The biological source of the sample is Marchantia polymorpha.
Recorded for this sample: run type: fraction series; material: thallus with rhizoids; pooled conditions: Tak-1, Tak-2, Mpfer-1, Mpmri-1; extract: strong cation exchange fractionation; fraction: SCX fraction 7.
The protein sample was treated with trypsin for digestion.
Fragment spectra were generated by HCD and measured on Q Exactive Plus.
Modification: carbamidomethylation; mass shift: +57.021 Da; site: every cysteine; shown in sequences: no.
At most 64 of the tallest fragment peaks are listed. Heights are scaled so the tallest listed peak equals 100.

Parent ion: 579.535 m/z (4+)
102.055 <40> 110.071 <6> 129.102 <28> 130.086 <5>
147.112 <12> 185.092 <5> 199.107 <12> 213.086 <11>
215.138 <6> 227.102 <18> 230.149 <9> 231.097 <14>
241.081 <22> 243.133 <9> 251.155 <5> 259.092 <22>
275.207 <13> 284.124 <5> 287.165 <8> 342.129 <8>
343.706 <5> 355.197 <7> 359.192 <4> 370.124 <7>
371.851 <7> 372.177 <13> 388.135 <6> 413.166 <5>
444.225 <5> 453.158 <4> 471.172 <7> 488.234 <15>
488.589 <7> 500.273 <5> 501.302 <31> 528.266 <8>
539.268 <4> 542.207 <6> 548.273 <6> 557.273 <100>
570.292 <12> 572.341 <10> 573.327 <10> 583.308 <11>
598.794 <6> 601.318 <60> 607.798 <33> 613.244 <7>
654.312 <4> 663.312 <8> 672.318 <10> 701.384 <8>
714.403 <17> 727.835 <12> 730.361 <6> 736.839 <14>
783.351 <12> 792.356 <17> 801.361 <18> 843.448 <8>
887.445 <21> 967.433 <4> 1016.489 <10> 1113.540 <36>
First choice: TKEEIIEEETPEGEEAPEKK
Certainty: very high, 99%
Could also be: none
Mods: none
Calculated monoisotopic mass: 2314.1064 Da
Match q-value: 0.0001
Residues whose order the peaks leave open: T1-K2, G13-E14, P17-E18
Fragment assignments: 147.11 (y1) | 275.21 (y2) | 501.30 (y4) | 251.16 (y4++) | 572.34 (y5) | 701.38 (y6) | 887.45 (y8) | 444.23 (y8++) | 1016.49 (y9) | 1113.54 (y10) | 557.27 (y10++) | 371.85 (y10+++) | 607.80 (y11++) | 672.32 (y12++) | 736.84 (y13++) | 801.36 (y14++) | 230.15 (b2) | 359.19 (b3) | 488.23 (b4) | 601.32 (b5) | 714.40 (b6) | 843.45 (b7) | 129.10 (y1-H2O) | 130.09 (y1-NH3) | 548.27 (y10-H2O++) | 598.79 (y11-H2O++) | 663.31 (y12-H2O++) | 727.84 (y13-H2O++) | 792.36 (y14-H2O++) | 583.31 (b5-H2O) | 573.33 (a5) | 199.11 (int TP) | 213.09 (int ET-H2O) | 215.14 (int EI-CO) | 227.10 (int PE) | 231.10 (int ET) | 241.08 (int EE-H2O) | 243.13 (int EI) | 259.09 (int EE) | 284.12 (int PEG) | 355.20 (int PEK) | 370.12 (int EEE-H2O) | 372.18 (int EEI) | 388.14 (int EEE) | 413.17 (int PEGE) | 500.27 (int KEEI) | 542.21 (int PEGEE) | 613.24 (int PEGEEA) | 102.06 (imm E)